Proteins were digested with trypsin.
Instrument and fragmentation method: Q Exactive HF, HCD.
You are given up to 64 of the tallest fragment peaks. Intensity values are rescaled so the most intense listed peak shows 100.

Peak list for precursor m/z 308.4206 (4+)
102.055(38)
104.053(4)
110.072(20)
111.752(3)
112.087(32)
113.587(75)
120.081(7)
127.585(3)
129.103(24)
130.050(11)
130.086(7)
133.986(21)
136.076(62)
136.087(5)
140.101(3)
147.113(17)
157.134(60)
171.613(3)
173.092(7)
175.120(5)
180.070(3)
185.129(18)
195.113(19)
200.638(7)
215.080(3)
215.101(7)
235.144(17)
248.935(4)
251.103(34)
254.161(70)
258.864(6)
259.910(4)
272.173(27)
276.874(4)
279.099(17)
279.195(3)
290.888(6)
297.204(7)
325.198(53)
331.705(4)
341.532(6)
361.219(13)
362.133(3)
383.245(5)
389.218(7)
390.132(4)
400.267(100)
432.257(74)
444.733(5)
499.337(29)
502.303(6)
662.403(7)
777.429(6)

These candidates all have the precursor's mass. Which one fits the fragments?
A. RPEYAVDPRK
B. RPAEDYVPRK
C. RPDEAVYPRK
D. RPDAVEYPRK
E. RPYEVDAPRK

RPAEDYVPRK, labeled B.

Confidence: 99%
Assignments:
y(1) +K 147.113
y(3) +PR 400.267
y(3)++ 200.638
y(4) +V 499.337
y(5) +Y 662.403
y(5)++ 331.705
y(6) +D 777.429
y(6)++ 389.218
b(2) +RP 254.161
b(2)++ 127.585
b(3) +A 325.198
y(1)-H2O 129.103
y(1)-NH3 130.086
y(3)-NH3 383.245
y(7)-H2O++ 444.733
a(3) 297.204
imm. E 102.055
imm. R-NH3 112.087
imm. Y 136.076